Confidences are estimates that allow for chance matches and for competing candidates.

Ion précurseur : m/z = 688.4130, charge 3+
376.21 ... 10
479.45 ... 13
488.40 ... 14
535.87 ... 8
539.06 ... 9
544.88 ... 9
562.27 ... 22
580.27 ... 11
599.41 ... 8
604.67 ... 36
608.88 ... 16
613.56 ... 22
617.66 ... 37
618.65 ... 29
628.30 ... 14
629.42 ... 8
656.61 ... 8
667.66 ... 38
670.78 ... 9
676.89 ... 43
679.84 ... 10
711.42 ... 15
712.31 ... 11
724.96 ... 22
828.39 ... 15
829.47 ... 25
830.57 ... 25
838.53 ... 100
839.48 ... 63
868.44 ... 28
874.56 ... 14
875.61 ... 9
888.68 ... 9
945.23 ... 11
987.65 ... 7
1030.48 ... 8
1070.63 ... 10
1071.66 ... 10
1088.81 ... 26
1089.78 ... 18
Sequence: [+229.1629]-VPTIAYLTHPLPTAALR, 0.99
Formula: C94[13C]4H160N23[15N]O24 | Error: +1.4 ppm | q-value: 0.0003 | Taxon: Paratrimastix pyriformis | Neutral mass: 2062.217 Da
What each peak is:
838.53 y8+
839.48 y8+ iso1
676.89 y12++
604.67 b9-H2O++
868.44 y16++
1088.81 b8+
613.56 b9++
1089.78 b8+ iso1
711.42 b5+
488.40 y9++
628.30 y6+
874.56 b6+
945.23 b16++
1070.63 b8-H2O+
875.61 b6+ iso1
888.68 b15++
544.88 b8++
539.06 y10++
535.87 b8-H2O++
987.65 b7+

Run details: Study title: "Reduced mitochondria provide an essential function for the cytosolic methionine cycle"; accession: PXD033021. The analysed material came from Paratrimastix pyriformis. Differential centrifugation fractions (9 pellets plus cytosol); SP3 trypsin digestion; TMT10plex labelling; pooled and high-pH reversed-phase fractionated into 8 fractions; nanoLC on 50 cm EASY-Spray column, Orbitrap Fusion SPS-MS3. Experimental condition: material: cells; tmt channels: differential centrifugation subcellular fractions (LOPIT). The digest was prepared with trypsin. The instrument in this experiment was Orbitrap Fusion; ions were fragmented by CID. The fragment scans are low resolution (about ±0.5 m/z).